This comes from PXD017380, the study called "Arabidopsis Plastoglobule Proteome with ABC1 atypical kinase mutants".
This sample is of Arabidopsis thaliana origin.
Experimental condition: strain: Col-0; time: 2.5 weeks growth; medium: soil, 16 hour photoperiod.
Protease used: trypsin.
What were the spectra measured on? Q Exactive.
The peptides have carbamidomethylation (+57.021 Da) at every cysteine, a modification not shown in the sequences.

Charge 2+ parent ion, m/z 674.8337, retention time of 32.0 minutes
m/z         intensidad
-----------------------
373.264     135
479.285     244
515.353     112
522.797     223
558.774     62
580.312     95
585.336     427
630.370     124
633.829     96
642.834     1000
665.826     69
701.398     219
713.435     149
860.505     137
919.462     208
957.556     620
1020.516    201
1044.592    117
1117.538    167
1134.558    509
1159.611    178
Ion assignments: 373.264 (y3 +VVR), 585.336 (y5 +PD), 713.435 (y6 +K), 860.505 (y7 +F), 957.556 (y8 +P), 479.285 (y8++), 1044.592 (y9 +S), 522.797 (y9++), 1159.611 (y10 +D), 580.312 (y10++), 642.834 (precursor-CH4SO++), 665.826 (precursor-H2O++)
Call: [Acetyl]-M[Oxidation]DSPFKPDVVR
Assignment confidence: secure
Modified residues: acetylation on the N-terminus and oxidation on M1
Explained intensity: 67%
Cleavages seen: 7 of 10
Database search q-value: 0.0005
Protein: Peroxisomal 2,4-dienoyl-CoA reductase [(3E)-enoyl-CoA-producing] (At3g12800, Q9LTV6)
Protein positions: 1-11
Taxon: Arabidopsis thaliana
Neutral mass: 1347.653 Da